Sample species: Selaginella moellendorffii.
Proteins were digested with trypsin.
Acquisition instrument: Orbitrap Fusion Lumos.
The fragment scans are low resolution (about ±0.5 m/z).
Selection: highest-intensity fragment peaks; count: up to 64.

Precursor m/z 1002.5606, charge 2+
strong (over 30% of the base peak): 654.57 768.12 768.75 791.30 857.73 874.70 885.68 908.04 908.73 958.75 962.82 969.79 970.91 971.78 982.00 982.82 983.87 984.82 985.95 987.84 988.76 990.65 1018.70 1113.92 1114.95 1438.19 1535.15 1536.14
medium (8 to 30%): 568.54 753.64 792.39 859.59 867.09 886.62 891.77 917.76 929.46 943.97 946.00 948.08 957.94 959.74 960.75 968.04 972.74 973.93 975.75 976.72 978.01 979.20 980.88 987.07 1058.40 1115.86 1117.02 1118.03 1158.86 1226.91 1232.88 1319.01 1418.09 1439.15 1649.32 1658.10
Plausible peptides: {"LQNNPPNLIPQESLVVTK": "probable, 90%"}
PTMs: none | Precursor mass error: +0.8 ppm | Intensity explained: 22% | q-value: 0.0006 | Precursor neutral mass: 2003.107 Da | Stretches of unproven order: L1-N3, P6-N7, I9-V15, V16-K18
What each peak is:
y10	1113.92
y11	1226.91
y13	1438.19
y14	1535.15
y14++	768.12
y15	1649.32
b8	891.77
b15	1658.10
b8-NH3	874.70
y10 isotope	1114.95
y13 isotope	1439.15
y14 isotope	1536.14